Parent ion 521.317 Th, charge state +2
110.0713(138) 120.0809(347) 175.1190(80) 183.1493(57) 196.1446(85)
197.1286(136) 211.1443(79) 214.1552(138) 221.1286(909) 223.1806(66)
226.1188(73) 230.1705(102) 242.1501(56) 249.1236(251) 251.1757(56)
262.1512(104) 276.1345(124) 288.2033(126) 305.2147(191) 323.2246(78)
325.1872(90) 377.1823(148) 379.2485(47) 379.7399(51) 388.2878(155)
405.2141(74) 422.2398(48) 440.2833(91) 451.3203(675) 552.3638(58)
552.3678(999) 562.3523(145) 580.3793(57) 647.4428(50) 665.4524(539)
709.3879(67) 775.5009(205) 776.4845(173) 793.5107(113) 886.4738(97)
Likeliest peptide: AGTFLTK[TMTpro] - 0.85
Modifications: a TMTpro tag on K7
Bond coverage: 3 of 6
Peaks accounted for:
mz,ion
451.3203,y_1
552.3678,y_2
665.4524,y_3
377.1823,b_4
647.4428,y_3-H2O
120.0809,imm F
305.2147,whole tag

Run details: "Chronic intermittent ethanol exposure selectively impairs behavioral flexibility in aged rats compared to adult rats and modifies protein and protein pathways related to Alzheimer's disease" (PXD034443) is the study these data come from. The sample was taken from Rattus norvegicus. Experimental condition: material: hippocampus; time: young adult (8 weeks old at start); tmt mix: ethanol gavage and water gavage rats; fraction: 4. enzyme=trypsin. What were the spectra measured on? Q Exactive HF.